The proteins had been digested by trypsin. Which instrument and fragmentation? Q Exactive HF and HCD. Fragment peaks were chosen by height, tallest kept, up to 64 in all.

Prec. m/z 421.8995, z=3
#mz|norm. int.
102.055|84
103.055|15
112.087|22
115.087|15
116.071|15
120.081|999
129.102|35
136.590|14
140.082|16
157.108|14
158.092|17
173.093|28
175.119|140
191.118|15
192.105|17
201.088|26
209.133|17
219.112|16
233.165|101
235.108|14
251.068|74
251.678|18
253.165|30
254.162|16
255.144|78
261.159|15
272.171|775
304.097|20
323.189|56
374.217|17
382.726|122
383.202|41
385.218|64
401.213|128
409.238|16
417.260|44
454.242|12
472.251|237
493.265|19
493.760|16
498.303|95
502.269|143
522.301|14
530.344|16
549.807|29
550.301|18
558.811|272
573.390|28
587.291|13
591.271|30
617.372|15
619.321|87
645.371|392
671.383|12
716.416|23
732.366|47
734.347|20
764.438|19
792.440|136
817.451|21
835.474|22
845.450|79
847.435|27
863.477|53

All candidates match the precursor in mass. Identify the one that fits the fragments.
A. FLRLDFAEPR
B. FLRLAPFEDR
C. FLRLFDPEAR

A. b and y ions with a match: 18 for A, 9 for B and 11 for C.

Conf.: very strong, 99%
Annotation: imm. E at 102.055, imm. R-17 at 112.087, imm. F at 120.081, y2^2 at 136.590, y1-18 at 157.108, y1-17 at 158.092, AE-28 internal at 173.093, y1 at 175.119, FA-28 internal at 191.118, y3-18^2 at 192.105, AE internal at 201.088, b3^2 at 209.133, FA internal at 219.112, a2 at 233.165, y2-18 at 254.162, y2-17 at 255.144, b2 at 261.159, y2 at 272.171, b5^2 at 323.189, y3-18 at 383.202, RLD internal at 385.218, y3 at 401.213, b3 at 417.260, y4-18 at 454.242, y4 at 472.251, y8-18^2 at 493.265, y8-17^2 at 493.760, LRLD internal at 498.303, y8^2 at 502.269, b4 at 530.344, y9-18^2 at 549.807, y9-17^2 at 550.301, y9^2 at 558.811, a5 at 617.372, y5 at 619.321, b5 at 645.371, y6 at 734.347, b6 at 792.440, y7 at 847.435, b7 at 863.477